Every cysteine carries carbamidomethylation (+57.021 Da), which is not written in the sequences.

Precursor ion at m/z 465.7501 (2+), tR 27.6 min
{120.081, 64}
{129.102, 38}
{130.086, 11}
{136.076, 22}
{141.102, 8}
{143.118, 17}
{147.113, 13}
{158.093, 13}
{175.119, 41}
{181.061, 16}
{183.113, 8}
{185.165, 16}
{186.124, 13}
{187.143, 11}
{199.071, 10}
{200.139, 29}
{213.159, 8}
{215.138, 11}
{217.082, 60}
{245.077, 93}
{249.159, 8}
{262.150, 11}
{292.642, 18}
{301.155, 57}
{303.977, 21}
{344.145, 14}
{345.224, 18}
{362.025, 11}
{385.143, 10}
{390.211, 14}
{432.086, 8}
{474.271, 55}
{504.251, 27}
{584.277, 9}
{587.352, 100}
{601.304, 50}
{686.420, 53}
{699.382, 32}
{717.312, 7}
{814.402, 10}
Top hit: DEVIEAVR (very high)
Elemental formula: C39H67N11O15 | Calculated mass: 929.4818 Da | Mass error: +4.1 ppm | Matched intensity: 45% | Bond coverage: 5 of 7 | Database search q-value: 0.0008 | From protein: Collagen alpha-1(XIV) chain (COL14A1, Q05707) | Protein positions: 219-226 | Taxon: Homo sapiens | Observed mass: 929.486 Da
Labelled peaks: {"175.119": "y1", "345.224": "y3", "474.271": "y4", "587.352": "y5", "686.420": "y6", "245.077": "b2", "344.145": "b3", "158.093": "y1-NH3", "217.082": "a2", "185.165": "internal-VI-CO", "213.159": "internal-VI"}

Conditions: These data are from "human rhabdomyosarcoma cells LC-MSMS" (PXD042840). The sample was prepared from Homo sapiens. Experimental condition: strain: RD cell line; EV-A71 strain H; material: cells; medium: DMEM with 2% FBS; treatment: EV-A71 infection + Pien Tze Huang; dose: 20 µg/mL Pien Tze Huang; MOI 0.01; time: 24 h. The peptides result from digestion with trypsin. For these measurements the instrument was Q Exactive HF and fragmentation was done by HCD.